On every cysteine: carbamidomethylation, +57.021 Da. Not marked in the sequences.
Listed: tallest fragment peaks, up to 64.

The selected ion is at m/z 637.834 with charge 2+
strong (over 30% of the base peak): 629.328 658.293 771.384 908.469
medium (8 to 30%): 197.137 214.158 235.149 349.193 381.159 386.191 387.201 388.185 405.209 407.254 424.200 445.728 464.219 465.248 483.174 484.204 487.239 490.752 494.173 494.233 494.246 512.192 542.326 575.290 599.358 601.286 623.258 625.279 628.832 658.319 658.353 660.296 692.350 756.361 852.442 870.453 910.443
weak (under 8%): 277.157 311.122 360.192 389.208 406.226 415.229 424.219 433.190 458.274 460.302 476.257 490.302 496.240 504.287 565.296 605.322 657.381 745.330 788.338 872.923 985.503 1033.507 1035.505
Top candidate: QLYVLGHDAMK (secure, 99%)
Modified residues: none
Formula: C57H91N15O16S
Monoisotopic mass: 1273.6489 Da
Backbone bonds with an ion: 7 of 10
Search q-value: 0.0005
Stretches of unproven order: Q1-L2, A9-K11
Peaks accounted for:
- a2, 214.158
- LY internal, 277.157
- y3, 349.193
- y7^2+, 386.191
- b3-H2O, 387.201
- b3-NH3, 388.185
- b3, 405.209
- b7^2+, 406.226
- y4, 464.219
- b9-NH3^2+, 490.752
- b4, 504.287
- y10-NH3^2+, 565.296
- b5-H2O, 599.358
- y5, 601.286
- p-H2O^2+, 628.832
- p-NH3^2+, 629.328
- y6, 658.293
- y7, 771.384
- y8-H2O, 852.442
- y8, 870.453
- b8-H2O, 908.469
- y9, 1033.507

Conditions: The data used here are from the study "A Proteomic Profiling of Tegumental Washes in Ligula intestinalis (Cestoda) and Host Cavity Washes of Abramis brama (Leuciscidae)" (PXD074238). Conditions of this sample: extract: PBS wash with protease inhibitors. The sample was digested using trypsin. Mass spectrometer used: timsTOF Pro.